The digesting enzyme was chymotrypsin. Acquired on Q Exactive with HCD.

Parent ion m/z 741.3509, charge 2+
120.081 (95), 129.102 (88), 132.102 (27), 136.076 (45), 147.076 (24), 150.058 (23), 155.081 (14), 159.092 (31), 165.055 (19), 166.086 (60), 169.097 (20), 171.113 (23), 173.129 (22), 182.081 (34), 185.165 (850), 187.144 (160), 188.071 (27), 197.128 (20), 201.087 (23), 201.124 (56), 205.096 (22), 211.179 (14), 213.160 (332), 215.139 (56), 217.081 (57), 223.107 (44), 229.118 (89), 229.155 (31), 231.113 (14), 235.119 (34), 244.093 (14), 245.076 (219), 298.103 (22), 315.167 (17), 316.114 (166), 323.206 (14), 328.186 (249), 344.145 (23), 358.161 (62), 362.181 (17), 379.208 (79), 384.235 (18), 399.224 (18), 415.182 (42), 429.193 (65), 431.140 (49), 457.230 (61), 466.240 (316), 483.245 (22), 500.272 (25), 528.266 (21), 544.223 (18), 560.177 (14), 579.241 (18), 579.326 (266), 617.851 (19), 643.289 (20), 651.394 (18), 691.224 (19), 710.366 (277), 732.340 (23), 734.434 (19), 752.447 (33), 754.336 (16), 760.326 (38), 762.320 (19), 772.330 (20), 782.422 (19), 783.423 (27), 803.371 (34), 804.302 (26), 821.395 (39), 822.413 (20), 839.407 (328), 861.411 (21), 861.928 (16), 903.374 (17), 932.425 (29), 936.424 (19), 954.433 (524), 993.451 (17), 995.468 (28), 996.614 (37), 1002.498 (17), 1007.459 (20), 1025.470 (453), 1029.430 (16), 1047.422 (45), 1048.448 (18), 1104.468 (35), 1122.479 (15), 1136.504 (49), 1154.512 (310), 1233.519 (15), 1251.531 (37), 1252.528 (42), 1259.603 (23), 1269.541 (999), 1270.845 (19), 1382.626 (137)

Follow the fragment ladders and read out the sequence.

For precursor m/z 741.3509 and charge 2+: neutral mass 1480.687 Da.

y ions read from the C-terminal end; the starting point is water plus a proton (19.018):
y1 166.086: +147.068 = F
y2 223.107: +57.021 = G
y3 379.208: +156.101 = R
y4 466.240: +87.032 = S
y5 579.326: +113.086 = L/I
y6 710.366: +131.040 = M
y7 839.407: +129.041 = E
y8 954.433: +115.026 = D
y9 1025.470: +71.037 = A
y10 1154.512: +129.042 = E
y11 1269.541: +115.029 = D
y12 1382.626: +113.085 = L/I
What remains between the final y ion and the whole peptide (MH+)? 99.07 = V

b series (read from the N-terminus; start 1.007, a proton):
b2 213.160: +212.153 = tentatively L/I + V, order unknown
b3 328.186: +115.026 = D
b4 457.230: +129.044 = E
b5 528.266: +71.036 = A
b6 643.289: +115.023 = D
b7 772.330: +129.041 = E
b8 903.374: +131.044 = M
b ion 1259.603: +356.229 = an unresolved gap
From the last b ion to the whole peptide (MH+, less water): 204.08 = tentatively F + G, order unknown

The peptide in the match is VLDEADEMLSRGF, at 1480.687 Da by calculation. The steps do not tell L from I, so the letters chosen there are not shown by the ladders.

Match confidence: confident
Ion assignments: y11 (1269.541) | a2 (185.165) | y8 (954.433) | y9 (1025.470) | b2 (213.160) | y7 (839.407) | y4 (466.240) | y10 (1154.512) | y6 (710.366) | y5 (579.326) | b3 (328.186) | DE internal (245.076) | DEA internal (316.114) | y12 (1382.626) | Imm-F (120.081) | LD internal (229.118) | y3 (379.208) | LDE internal (358.161) | b4 (457.230) | y1 (166.086) | DE-CO internal (217.081) | LS internal (201.124) | DEAD internal (431.140) | y10-H2O (1136.504) | y2 (223.107) | y11-H2O isotope (1252.528) | y7-H2O (821.395) | y11-H2O (1251.531) | a5 (500.272) | EA internal (201.087) | parent-H2O²⁺ (732.340) | b11 (1259.603) | DEA-H2O internal (298.103) | LS-CO internal (173.129) | y2-H2O (205.096) | b5 (528.266) | b7 (772.330) | y9-H2O (1007.459) | b6 (643.289) | y8-H2O (936.424) | y3-NH3 (362.181) | b8 (903.374)